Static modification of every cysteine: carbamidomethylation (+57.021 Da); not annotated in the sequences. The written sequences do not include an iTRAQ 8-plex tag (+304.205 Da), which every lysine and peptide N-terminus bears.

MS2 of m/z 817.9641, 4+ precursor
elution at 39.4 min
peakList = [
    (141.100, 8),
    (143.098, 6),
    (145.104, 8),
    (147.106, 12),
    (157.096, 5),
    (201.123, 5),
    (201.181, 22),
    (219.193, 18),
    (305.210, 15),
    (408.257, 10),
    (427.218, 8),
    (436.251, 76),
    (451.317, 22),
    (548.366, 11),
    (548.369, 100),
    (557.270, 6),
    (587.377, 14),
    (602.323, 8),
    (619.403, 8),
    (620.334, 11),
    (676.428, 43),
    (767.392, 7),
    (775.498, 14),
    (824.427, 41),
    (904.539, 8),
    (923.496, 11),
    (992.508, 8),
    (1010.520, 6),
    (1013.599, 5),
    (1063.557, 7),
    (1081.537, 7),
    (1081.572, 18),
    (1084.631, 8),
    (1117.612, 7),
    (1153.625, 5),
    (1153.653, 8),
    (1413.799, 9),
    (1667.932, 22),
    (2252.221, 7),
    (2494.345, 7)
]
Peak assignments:
- y1 +K, 451.32
- y2 +P, 548.37
- y3 +A, 619.40
- y4 +G, 676.43
- y5 +V, 775.50
- y6 +E, 904.54
- b1 +M, 436.25
- b3 +PS, 620.33
- b5 +FG, 824.43
- b6 +V, 923.50
- b7 +S, 1010.52
- b8 +A, 1081.57
- b11 +PGK, 1667.93
- b17, 2252.22
- b19 +LE, 2494.35
- b3-H2O, 602.32
- b7-H2O, 992.51
- b8-H2O, 1063.56
- b17-H2O(2+), 1117.61
- a1, 408.26
- int(GV), 157.10
- int(SL), 201.12
- int(PSLE), 427.22
- int(PGK), 587.38
- intact tag, 305.21
Sequence: MPSFGVSAPGKPSLEASLEVGAPK (99%)
Elemental formula: C126[13C]21H242N35[15N]3O42S; Monoisotopic mass: 3267.8305 Da; Precursor mass error: -1.0 ppm; Matched intensity: 77%; Bonds covered: 14 of 23; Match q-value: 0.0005; Measured neutral mass: 3267.827 Da; Order not shown by the fragments: P2-S3, F4-G5, P9-K11, P12-S17

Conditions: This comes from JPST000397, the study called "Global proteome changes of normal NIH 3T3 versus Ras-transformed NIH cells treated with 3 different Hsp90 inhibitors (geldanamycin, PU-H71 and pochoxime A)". The sample originates from Mus musculus. Conditions of this sample: material: cultured fibroblast cells; time: 24 h treatment; medium: DMEM with 10% fetal bovine serum; mixed in run: normal NIH-3T3 and Ras-transformed NIH-3T3 cells treated with vehicle (DMSO), geldanamycin, PU-H71 or pochoxime A. Protein cleavage by trypsin. Data were collected on TripleTOF 5600.